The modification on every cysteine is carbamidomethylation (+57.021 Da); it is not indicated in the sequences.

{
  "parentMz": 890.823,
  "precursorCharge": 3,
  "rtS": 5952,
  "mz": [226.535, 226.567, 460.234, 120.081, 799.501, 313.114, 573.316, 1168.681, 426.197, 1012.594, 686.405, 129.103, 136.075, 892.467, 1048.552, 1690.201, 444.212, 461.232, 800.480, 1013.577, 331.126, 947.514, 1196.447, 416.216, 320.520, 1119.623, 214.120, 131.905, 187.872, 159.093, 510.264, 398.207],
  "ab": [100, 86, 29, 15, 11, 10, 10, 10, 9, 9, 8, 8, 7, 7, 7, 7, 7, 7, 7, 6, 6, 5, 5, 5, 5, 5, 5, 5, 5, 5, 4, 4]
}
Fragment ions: 460.234 [y4], 573.316 [y5], 686.405 [y6], 799.501 [y7], 1012.594 [y9], 1168.681 [y11], 331.126 [b4], 444.212 [b5], 313.114 [b4-H2O], 426.197 [b5-H2O], 416.216 [a5], 120.081 [F immonium]
Proposed peptide: EGGSIPVTLTFAESLGVNVLLLPMGR
Match probability: 90%
Calculated mass: 2669.4462 Da | Bond coverage: 8 of 25 | Precursor neutral mass: 2669.447 Da

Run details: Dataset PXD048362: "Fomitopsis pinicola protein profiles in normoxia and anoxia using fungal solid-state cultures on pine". In terms of species, the sample is from Fomitopsis pinicola. Digested with trypsin. Measured on Orbitrap Exploris 480.